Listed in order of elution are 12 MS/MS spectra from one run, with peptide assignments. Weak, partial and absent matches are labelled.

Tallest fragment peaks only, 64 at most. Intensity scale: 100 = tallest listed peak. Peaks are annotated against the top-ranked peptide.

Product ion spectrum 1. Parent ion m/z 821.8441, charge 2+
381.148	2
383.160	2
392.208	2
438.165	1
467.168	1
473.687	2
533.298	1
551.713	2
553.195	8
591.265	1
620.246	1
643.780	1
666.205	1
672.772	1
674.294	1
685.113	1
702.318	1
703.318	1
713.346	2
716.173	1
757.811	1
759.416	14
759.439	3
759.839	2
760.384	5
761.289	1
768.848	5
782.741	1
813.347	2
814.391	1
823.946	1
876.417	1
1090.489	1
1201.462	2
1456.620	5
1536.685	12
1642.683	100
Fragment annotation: {"591.265": "y4", "1090.489": "y9", "1456.620": "y13", "381.148": "b4", "438.165": "b5", "553.195": "b6", "1642.683": "p"}
Call: GEHGGDPSSVEFC[+57.0215]HK
Estimated confidence: fairly confident, 85%
Alternative assignments: none close
Precursor error: -6.4 ppm | Intensity explained: 62%

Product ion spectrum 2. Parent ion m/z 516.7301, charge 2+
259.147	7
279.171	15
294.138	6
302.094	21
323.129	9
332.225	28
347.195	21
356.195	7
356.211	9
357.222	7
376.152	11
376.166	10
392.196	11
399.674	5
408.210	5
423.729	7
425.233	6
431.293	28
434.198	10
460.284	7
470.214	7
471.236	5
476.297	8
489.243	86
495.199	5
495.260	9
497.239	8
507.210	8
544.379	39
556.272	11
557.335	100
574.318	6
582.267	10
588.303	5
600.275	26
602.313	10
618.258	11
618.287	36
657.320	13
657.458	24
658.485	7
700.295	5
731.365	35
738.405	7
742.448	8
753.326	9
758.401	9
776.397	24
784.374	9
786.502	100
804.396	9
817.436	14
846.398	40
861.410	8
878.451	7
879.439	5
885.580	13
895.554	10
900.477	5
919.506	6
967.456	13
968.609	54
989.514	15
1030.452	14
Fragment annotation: {"392.196": "y3", "489.243": "y4", "618.287": "y5", "731.365": "y6", "846.398": "y7", "302.094": "b3", "471.236": "y4-H2O", "600.275": "y5-H2O"}
Call: GEDLEPNMK
Estimated confidence: confident, 99%
Alternative assignments: none close
Precursor error: -13.3 ppm | Intensity explained: 24%

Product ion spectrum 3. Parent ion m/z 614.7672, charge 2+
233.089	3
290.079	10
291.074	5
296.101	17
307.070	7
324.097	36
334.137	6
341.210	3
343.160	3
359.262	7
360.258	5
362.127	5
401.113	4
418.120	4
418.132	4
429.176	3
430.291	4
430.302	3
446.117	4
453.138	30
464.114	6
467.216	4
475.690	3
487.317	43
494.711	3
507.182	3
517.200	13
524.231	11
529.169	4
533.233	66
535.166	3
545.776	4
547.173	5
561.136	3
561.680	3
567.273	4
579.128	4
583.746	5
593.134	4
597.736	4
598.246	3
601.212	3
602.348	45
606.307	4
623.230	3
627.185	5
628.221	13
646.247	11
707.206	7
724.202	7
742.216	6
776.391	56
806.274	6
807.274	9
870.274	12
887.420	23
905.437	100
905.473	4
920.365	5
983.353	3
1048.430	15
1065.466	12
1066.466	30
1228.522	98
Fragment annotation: -
Call: no confident match

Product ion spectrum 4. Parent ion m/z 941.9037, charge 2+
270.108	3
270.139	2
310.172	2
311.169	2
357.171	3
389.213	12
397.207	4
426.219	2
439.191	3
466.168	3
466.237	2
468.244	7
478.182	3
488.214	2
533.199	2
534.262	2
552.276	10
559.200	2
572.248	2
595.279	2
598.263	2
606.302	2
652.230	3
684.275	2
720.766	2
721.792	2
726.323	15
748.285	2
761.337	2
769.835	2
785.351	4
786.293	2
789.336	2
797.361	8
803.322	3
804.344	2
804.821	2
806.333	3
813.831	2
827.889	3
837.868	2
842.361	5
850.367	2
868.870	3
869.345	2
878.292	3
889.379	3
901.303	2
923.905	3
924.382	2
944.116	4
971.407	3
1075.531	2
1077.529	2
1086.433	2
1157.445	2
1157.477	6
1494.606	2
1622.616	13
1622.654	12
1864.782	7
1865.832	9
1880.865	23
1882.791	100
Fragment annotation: -
Call: no confident match

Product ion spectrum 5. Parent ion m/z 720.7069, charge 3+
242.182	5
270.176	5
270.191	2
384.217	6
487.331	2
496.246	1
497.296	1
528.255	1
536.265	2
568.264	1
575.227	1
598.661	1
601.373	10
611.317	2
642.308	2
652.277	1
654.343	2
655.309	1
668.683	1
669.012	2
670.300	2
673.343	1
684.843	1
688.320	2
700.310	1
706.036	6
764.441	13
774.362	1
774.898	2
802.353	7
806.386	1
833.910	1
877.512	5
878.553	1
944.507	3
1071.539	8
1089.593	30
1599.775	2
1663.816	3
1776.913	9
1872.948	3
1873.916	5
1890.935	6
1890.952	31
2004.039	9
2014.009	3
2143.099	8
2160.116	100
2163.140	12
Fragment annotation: {"487.331": "y4", "601.373": "y5", "764.441": "y6", "877.512": "y7", "1089.593": "y9", "774.898": "y13^2+", "1663.816": "y14", "1776.913": "y15", "1890.952": "y16", "2004.039": "y17", "668.683": "y17^3+", "270.176": "b2", "384.217": "b3", "497.296": "b4", "1071.539": "b9", "536.265": "b9^2+", "642.308": "b11^2+", "1872.948": "y16-H2O", "1873.916": "y16-NH3", "242.182": "a2", "2160.116": "p", "669.012": "y17^3+ isotope"}
Call: [+57.0215]-VINLDKDSEPDIYNAIKR
Estimated confidence: leaning, 75%
Alternative assignments: none close

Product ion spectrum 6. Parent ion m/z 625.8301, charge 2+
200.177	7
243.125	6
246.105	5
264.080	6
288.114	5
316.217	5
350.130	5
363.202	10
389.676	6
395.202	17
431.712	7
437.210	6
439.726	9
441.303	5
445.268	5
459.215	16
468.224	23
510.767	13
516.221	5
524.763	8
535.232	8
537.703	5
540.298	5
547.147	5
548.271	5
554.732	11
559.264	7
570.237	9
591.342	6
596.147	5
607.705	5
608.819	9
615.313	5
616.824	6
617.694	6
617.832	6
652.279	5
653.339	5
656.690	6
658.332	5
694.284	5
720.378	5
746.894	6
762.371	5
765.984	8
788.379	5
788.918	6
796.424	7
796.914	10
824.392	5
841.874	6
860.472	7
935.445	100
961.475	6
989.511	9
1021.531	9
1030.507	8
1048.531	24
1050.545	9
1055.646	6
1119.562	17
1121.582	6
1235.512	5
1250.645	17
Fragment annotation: {"316.217": "y3", "445.268": "y4", "363.202": "b3", "935.445": "b9", "468.224": "b9^2+", "1048.531": "b10", "524.763": "b10^2+", "1119.562": "b11", "788.379": "b8-H2O", "459.215": "b9-H2O^2+", "1030.507": "b10-H2O", "616.824": "p-H2O^2+"}
Call: KYAGLDGTEIAI
Estimated confidence: tentative, 55%
Alternative assignments: KYAGLDGTELAI (doubtful, 5%)

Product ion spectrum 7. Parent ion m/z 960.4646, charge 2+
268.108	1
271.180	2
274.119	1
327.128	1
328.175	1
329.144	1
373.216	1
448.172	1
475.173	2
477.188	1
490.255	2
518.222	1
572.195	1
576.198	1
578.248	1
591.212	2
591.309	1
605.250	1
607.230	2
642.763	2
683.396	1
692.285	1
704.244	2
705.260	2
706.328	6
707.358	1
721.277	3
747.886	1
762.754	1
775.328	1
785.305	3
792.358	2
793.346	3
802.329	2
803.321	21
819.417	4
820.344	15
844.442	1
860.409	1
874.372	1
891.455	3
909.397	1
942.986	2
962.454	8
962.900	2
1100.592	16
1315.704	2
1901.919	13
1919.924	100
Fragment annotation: {"490.255": "y4", "591.309": "y5", "706.328": "y6", "819.417": "y7", "1100.592": "y10", "607.230": "b5", "721.277": "b6", "820.344": "b7", "327.128": "b3-H2O", "704.244": "b6-NH3", "802.329": "b7-H2O", "803.321": "b7-NH3", "1919.924": "p", "329.144": "DNV internal"}
Call: QSEFDNVPLALDTTNQK
Estimated confidence: fairly confident, 90%
Alternative assignments: none close
Precursor error: -6.6 ppm | Intensity explained: 71%

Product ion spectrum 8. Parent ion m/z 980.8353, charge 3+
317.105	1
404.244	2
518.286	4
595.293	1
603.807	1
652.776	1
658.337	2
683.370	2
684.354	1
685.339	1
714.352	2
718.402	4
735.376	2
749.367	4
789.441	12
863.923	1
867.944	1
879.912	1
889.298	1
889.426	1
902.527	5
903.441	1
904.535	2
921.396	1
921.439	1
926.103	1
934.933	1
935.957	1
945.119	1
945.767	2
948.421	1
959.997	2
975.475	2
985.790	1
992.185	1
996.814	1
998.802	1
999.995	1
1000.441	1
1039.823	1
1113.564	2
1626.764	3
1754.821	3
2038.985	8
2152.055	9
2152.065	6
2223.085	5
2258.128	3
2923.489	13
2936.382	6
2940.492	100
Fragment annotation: {"404.244": "y4", "518.286": "y5", "718.402": "y7", "789.441": "y8", "902.527": "y9", "867.944": "y17^2+", "959.997": "y19^2+", "2258.128": "y23", "683.370": "b7", "603.807": "b13^2+", "685.339": "b14^2+", "749.367": "b16^2+", "1626.764": "b17", "1754.821": "b18", "934.933": "b19^2+", "2038.985": "b21", "2152.065": "b22", "2223.085": "b23", "595.293": "b13-NH3^2+", "2940.492": "p"}
Call: KAGEP[+15.9949]LAPGANPSYGAEQNGLLASLNSVAK
Estimated confidence: doubtful, 30%
Alternative assignments: none close

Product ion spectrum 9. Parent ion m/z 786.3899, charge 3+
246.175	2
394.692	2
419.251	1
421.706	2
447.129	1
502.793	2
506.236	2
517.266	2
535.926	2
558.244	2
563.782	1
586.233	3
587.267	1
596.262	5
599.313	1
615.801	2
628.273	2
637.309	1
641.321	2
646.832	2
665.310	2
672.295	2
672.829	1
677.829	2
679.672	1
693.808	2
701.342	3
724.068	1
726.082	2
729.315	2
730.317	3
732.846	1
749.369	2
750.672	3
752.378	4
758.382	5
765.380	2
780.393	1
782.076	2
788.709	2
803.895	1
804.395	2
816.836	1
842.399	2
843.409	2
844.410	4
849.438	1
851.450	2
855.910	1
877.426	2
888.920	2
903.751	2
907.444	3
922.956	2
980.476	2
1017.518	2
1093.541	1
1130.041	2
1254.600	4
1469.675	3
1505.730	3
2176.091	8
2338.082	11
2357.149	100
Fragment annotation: {"672.295": "y6", "729.315": "y7", "842.399": "y8", "421.706": "y8^2+", "563.782": "y11^2+", "677.829": "y13^2+", "1469.675": "y14", "855.910": "y16^2+", "615.801": "b11^2+", "701.342": "b13^2+", "749.369": "b14-NH3^2+", "780.393": "p-NH3^3+", "730.317": "y7 isotope", "843.409": "y8 isotope"}
Call: VGFDKVQIDPMGNILGYM[+15.9949]GTGK at M+1
Estimated confidence: fairly confident, 85%
Alternative assignments: none close
Intensity explained: 12%

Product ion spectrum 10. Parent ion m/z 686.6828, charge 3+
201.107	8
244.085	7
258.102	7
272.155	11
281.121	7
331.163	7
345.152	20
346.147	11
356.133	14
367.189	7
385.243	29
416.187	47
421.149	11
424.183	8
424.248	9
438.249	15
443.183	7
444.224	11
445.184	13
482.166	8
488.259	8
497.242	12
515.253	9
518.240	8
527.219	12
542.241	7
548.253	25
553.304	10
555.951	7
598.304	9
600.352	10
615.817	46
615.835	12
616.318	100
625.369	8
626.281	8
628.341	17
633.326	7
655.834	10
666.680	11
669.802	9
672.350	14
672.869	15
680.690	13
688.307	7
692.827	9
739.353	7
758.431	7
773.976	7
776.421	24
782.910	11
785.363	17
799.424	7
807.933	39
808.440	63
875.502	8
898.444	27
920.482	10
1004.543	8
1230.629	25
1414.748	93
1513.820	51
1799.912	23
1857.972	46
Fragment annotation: {"776.421": "y6", "875.502": "y7", "438.249": "y7^2+", "1004.543": "y8", "1230.629": "y10", "615.817": "y10^2+", "672.350": "y11^2+", "1414.748": "y12", "1513.820": "y13", "807.933": "y14^2+", "1857.972": "y16", "258.102": "b3", "799.424": "y14-NH3^2+", "920.482": "y16-H2O^2+", "527.219": "b5-H2O", "626.281": "b6-H2O", "680.690": "p-H2O^3+", "345.152": "GWT internal", "385.243": "TVAL internal", "444.224": "GWTV internal", "542.241": "PEEVS internal", "808.440": "y14^2+ isotope"}
Call: AEGWTVALPEEVSDKLWK
Estimated confidence: fairly confident, 90%
Alternative assignments: none close
Precursor error: -9.9 ppm | Intensity explained: 49%

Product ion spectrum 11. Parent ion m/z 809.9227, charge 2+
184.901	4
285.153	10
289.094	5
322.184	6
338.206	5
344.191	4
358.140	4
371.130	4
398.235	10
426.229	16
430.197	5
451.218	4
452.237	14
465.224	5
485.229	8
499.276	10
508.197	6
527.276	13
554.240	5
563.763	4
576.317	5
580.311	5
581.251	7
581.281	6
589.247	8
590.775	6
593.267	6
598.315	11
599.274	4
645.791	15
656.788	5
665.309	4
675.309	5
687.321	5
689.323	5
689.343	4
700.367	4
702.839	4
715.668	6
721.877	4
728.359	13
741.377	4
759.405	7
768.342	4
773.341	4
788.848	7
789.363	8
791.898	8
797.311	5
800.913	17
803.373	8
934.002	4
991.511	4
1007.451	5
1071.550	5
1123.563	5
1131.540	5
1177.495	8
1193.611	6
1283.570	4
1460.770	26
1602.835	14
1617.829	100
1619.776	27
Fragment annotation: {"322.184": "y2", "1193.611": "y11", "1460.770": "y14", "759.405": "y15^2+", "426.229": "b5", "598.315": "b7", "721.877": "y14-H2O^2+", "580.311": "b7-H2O", "398.235": "a5", "800.913": "p-H2O^2+"}
Call: TGPAVATSLVDLGDRF
Estimated confidence: tentative, 60%
Alternative assignments: none close

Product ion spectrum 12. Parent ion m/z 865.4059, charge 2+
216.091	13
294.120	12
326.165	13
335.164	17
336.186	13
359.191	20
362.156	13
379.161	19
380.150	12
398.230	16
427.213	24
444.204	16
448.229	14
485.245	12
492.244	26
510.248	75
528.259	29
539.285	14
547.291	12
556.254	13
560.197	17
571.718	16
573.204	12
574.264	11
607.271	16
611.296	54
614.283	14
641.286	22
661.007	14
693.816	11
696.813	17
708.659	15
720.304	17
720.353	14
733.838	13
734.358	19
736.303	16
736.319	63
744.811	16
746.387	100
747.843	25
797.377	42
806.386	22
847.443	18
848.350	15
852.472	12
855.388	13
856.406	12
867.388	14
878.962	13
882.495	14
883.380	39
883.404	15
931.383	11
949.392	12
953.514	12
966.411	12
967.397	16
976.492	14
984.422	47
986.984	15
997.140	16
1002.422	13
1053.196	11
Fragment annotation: {"746.387": "y7", "847.443": "y8", "379.161": "b3", "492.244": "b4", "607.271": "b5", "736.319": "b6", "883.380": "b7", "984.422": "b8", "976.492": "y9-H2O", "966.411": "b8-H2O", "967.397": "b8-NH3", "855.388": "a7", "856.406": "p-H2O^2+"}
Call: TNYLDEFTPSLETVT
Estimated confidence: fairly confident, 85%
Alternative assignments: none close
Precursor error: -7.0 ppm | Intensity explained: 30%

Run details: Enzyme: trypsin.